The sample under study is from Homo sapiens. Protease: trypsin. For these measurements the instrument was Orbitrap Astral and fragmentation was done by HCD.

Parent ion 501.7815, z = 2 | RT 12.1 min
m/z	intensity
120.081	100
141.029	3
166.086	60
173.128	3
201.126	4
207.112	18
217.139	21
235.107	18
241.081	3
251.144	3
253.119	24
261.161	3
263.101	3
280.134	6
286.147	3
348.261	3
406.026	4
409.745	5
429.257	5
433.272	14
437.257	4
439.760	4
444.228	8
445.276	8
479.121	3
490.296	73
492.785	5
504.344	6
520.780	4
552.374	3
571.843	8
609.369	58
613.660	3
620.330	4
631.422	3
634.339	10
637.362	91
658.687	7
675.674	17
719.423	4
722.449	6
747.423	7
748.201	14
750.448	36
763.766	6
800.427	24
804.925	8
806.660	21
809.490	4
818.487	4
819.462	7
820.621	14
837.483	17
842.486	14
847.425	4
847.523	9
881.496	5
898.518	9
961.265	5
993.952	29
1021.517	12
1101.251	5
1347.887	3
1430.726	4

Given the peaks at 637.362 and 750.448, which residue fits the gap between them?
Here the gap is 113.086, a match for leucine or isoleucine (L/I) with its residue mass of 113.084.

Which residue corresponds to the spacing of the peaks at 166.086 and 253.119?
The distance between the peaks is 87.033, which fits the residue mass of serine (S), 87.032.

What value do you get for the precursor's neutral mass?
Taking the proton mass 1.00728 off the m/z and then multiplying by 2 gives 1001.548 Da.

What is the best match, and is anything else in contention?
[+304.2071]-AGGFISF (95%)

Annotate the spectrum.
120.08: Imm-F, 166.09: y1, 173.13: internal IS-CO, 201.13: internal IS, 235.11: y2-H2O, 253.12: y2, 261.16: internal FI, 348.26: a1, 433.27: b2, 490.30: b3, 492.79: p-H2O^2+, 609.37: a4, 637.36: b4, 722.45: a5, 750.45: b5, 809.49: a6, 819.46: b6-H2O, 837.48: b6

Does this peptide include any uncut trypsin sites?
None were missed.

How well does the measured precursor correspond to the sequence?
Theoretical m/z 501.7826; mass error -2.2 ppm.